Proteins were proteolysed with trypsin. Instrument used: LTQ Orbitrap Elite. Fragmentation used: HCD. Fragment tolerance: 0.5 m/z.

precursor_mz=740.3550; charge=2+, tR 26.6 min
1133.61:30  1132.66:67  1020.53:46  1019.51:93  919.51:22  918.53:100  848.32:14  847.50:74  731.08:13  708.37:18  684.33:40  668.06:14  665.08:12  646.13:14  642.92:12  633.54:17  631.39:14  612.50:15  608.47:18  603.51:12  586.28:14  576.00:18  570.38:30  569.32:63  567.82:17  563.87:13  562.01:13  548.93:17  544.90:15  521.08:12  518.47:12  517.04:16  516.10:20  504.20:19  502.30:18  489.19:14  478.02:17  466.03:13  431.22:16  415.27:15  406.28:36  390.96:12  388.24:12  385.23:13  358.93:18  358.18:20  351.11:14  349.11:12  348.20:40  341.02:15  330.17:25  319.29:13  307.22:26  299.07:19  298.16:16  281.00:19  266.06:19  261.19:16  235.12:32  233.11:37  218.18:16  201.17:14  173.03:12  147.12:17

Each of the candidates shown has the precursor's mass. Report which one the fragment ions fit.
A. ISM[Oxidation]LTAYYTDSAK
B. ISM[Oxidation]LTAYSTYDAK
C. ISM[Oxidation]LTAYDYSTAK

Best fit: C

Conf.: 0.99
Peak annotations:
918.53  y8
1019.51  y9
847.50  y7
1132.66  y10
569.32  y5
1020.53  y9 M+1
684.33  y6
348.20  b3
406.28  y4
1133.61  y10 M+1
570.38  y5 M+1
330.17  b3-H2O
919.51  y8 M+1
147.12  y1
218.18  y2
848.32  y7 M+1
201.17  b2
319.29  y3
388.24  y4-H2O